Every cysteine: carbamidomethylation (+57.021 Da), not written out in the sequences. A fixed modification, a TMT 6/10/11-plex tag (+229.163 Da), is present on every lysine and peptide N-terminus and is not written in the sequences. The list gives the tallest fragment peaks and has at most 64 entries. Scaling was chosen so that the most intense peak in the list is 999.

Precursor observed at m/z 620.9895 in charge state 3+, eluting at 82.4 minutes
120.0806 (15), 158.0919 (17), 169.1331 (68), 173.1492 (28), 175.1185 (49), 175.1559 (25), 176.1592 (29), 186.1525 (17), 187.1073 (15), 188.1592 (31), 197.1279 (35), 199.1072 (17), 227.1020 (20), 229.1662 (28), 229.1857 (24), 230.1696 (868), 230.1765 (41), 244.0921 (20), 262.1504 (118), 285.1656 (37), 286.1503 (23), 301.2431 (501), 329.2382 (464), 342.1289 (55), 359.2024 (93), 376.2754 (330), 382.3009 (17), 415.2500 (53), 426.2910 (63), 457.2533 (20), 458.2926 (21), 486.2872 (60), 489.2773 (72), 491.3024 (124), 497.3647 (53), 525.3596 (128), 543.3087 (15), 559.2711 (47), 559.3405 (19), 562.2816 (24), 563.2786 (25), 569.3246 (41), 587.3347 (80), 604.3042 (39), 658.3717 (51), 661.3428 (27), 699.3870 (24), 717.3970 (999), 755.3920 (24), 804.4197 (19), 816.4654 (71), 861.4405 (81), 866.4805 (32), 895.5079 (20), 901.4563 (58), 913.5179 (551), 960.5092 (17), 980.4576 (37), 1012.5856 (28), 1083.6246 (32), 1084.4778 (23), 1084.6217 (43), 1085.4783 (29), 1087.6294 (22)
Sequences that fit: {"GQATAQDVGSLDSVQR": "99%"}
Modified residues: only the fixed ones
Theoretical neutral mass: 1859.9540 Da
Error: -3.9 ppm
Intensity explained: 27%
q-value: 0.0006
Marked peaks:
m/z 175.1185: y1
m/z 489.2773: y4
m/z 604.3042: y5
m/z 804.4197: y7
m/z 861.4405: y8
m/z 960.5092: y9
m/z 415.2500: b2
m/z 486.2872: b3
m/z 587.3347: b4
m/z 658.3717: b5
m/z 901.4563: b7
m/z 158.0919: y1-NH3
m/z 285.1656: y2-H2O
m/z 286.1503: y2-NH3
m/z 569.3246: b4-H2O
m/z 458.2926: a3
m/z 559.3405: a4
m/z 230.1696: tag ion
Likely interfering peptide: VPVPEDK, 2+, precursor 621.38. Ions: y1 376.2754, b2 426.2910, y2 491.3024, b3 525.3596, y4 717.3970, y5 816.4654, b6 866.4805, y6 913.5179

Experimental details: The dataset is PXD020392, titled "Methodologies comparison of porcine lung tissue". The analysed material came from Sus scrofa domesticus. Experimental condition: material: lung tissue; tmt mix: control and hydrogen sulfide inhalation lung samples; fraction: fraction 4. The enzyme used for digestion was trypsin. Acquisition: HCD on Orbitrap Fusion Lumos.